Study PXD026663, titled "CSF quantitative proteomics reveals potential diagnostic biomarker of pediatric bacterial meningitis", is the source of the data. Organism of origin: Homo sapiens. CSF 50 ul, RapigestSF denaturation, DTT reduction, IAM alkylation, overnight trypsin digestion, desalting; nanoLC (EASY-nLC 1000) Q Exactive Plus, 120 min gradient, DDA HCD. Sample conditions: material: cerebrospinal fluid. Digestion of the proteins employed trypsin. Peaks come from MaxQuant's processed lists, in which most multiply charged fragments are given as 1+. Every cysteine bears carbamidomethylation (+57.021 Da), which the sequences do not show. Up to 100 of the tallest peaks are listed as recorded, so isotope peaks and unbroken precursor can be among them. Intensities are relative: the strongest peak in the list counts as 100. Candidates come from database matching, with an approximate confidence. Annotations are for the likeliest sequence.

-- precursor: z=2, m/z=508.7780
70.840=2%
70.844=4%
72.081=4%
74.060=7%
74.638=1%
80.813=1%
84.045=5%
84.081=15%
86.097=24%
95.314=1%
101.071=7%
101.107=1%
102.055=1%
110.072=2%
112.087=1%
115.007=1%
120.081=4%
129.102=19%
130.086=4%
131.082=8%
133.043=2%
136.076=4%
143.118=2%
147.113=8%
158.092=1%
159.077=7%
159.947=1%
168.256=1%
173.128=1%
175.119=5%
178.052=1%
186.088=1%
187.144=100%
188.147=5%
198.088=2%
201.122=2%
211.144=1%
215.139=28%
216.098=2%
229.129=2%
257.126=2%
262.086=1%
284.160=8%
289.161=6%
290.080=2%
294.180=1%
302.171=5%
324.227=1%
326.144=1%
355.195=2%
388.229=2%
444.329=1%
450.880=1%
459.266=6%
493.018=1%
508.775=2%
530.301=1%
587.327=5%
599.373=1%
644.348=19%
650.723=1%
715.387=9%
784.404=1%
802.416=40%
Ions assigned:
72.081 V immonium
74.060 a1
86.097 L/I immonium
112.087 R-NH3 immonium
131.082 internal-SA-CO
158.092 y1-NH3
159.077 internal-SA
173.128 internal-LS-CO
175.119 y1
186.088 internal-AGG
187.144 a2
188.147 a2 iso1
198.088 internal-SAG-H2O
201.122 internal-LS
215.139 b2
216.098 internal-SAG
257.126 internal-AGGA
284.160 b3-H2O
289.161 y3
302.171 b3
355.195 b4-H2O
388.229 y4
459.266 y5
508.775 precursor^2
530.301 y6
587.327 y7
644.348 y8
715.387 y9
784.404 y10-H2O
802.416 y10
Peptide call: TLSAGGAAVGGR
Probability correct: 99%
Modifications: none
Chemical formula: C41H73N15O15
Bonds covered: 9 of 11
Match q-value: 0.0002
Species: Homo sapiens